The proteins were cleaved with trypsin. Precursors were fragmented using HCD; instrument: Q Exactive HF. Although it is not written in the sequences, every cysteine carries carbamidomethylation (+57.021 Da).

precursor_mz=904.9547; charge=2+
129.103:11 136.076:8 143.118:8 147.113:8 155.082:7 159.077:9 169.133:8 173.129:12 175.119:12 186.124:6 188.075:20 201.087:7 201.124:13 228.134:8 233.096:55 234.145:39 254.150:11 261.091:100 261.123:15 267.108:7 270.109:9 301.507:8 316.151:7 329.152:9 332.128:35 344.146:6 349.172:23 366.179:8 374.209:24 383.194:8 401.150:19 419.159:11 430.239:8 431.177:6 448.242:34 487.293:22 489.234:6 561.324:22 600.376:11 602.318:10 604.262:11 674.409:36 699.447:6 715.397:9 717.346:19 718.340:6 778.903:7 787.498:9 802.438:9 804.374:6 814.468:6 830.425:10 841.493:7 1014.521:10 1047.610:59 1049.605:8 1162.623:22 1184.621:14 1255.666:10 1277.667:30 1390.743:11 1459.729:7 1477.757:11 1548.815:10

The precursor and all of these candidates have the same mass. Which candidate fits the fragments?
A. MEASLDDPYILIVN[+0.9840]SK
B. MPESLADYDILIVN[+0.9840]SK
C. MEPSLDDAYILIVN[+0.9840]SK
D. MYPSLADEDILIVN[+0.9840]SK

Chosen: A (MEASLDDPYILIVN[+0.9840]SK).

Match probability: 0.99
Assigned peaks: 129.10 = y1-H2O, 136.08 = imm(Y), 147.11 = y1, 159.08 = AS internal, 173.13 = SL-CO internal, 201.09 = EA internal, 201.12 = SL internal, 233.10 = a2, 234.15 = y2, 261.09 = b2, 261.12 = PY internal, 316.15 = SLD internal, 332.13 = b3, 344.15 = LDD internal, 349.17 = y3, 374.21 = PYI internal, 401.15 = b4-H2O, 419.16 = b4, 431.18 = SLDD internal, 448.24 = y4, 487.29 = PYIL internal, 489.23 = DPYI internal, 561.32 = y5, 600.38 = PYILI internal, 674.41 = y6, 699.45 = PYILIV internal, 787.50 = y7, 830.43 = y15-H2O(2+), 1047.61 = y9, 1162.62 = y10, 1277.67 = y11, 1390.74 = y12, 1548.82 = y14